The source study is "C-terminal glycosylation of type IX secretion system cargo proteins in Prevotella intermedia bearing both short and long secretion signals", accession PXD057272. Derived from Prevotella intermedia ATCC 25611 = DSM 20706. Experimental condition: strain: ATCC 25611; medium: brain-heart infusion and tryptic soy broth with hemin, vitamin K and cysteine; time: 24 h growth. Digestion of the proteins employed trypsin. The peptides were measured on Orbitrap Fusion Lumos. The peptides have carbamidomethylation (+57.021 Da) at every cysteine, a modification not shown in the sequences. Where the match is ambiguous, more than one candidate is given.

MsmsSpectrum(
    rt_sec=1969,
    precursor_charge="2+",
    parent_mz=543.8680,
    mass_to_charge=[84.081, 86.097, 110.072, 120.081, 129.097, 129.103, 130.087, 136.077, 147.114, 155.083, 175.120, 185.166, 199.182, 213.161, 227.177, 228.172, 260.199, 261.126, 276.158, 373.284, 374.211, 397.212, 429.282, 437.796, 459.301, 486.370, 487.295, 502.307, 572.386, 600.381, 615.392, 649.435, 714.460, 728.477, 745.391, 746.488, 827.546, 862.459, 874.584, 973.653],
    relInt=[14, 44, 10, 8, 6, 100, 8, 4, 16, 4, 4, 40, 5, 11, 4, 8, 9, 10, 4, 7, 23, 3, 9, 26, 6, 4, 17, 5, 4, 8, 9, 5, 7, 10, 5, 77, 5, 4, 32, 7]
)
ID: IVKPYIILK
Chance of being right: 99%
Mods: none
Molecular formula: C55H95N11O11
Calculated monoisotopic mass: 1085.7213 Da
Precursor error: +0.2 ppm
Explained intensity: 87%
Bonds covered: 8 of 8
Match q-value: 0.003
Precursor neutral mass: 1085.721 Da
Residues the ladder does not order: none
Labelled peaks: 147.114 y1 +K | 260.199 y2 +L | 373.284 y3 +I | 486.370 y4 +I | 649.435 y5 +Y | 746.488 y6 +P | 874.584 y7 +K | 437.796 y7++ | 973.653 y8 +V | 213.161 b2 +IV | 714.460 b6 | 827.546 b7 +I | 129.103 y1-H2O | 130.087 y1-NH3 | 429.282 y7-NH3++ | 185.166 a2 | 199.182 int. II-CO | 227.177 int. II | 228.172 int. VK | 261.126 int. PY | 374.211 int. PYI | 487.295 int. PYII | 502.307 int. KPYI | 600.381 int. PYIIL | 84.081 immonium K-NH3 | 86.097 immonium L/I | 136.077 immonium Y